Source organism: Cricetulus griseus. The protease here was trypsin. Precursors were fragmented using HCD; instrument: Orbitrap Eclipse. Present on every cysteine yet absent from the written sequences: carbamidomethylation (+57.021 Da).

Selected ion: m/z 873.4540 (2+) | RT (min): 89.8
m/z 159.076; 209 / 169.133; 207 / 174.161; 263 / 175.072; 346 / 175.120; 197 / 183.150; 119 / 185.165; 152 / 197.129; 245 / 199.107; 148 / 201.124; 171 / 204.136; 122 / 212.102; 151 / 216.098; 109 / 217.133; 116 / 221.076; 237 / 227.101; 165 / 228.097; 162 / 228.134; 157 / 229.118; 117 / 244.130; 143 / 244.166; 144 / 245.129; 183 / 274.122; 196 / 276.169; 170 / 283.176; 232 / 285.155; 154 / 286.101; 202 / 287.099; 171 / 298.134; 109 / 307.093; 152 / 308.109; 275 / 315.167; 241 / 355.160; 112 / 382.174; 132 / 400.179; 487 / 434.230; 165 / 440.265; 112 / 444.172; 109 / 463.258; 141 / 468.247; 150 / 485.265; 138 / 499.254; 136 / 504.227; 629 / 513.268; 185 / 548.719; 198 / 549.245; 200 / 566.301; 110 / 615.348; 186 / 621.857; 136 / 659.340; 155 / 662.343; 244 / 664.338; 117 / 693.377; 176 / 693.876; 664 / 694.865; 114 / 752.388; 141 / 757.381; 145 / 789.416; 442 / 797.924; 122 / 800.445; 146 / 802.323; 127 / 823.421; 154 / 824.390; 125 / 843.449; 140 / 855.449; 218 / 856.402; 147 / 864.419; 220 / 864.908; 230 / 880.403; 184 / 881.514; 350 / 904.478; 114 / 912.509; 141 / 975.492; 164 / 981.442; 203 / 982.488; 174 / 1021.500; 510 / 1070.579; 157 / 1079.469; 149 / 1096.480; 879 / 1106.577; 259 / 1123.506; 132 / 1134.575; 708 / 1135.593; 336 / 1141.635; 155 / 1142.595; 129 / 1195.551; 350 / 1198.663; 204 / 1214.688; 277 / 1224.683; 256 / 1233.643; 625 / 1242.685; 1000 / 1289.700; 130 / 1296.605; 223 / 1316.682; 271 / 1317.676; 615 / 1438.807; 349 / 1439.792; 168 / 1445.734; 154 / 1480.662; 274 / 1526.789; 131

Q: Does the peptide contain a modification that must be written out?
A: Nope.

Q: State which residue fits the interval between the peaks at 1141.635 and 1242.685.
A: The residue matching the gap of 101.050 is threonine (T), residue mass 101.048.

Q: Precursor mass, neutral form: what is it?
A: 1744.893 Da, calculated as (m/z − 1.00728) × 2.

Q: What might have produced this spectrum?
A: IDGNLVIRPYTPVSSD
Confidence: 0.99
Could also be: nothing close

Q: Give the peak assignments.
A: a(2) at 201.124 | y(2) at 221.076 | b(2) at 229.118 | internal GNL at 285.155 | internal DGN at 287.099 | y(3) at 308.109 | b(4)-18 at 382.174 | b(4) at 400.179 | y(5) at 504.227 | b(5) at 513.268 | b(11)^2 at 621.857 | b(15)-18^2 at 797.924 | b(8) at 881.514 | y(9) at 1021.500 | y(10) at 1134.575 | b(10) at 1141.635 | a(11) at 1214.688 | b(11)-18 at 1224.683 | y(11) at 1233.643 | b(11) at 1242.685 | b(13) at 1438.807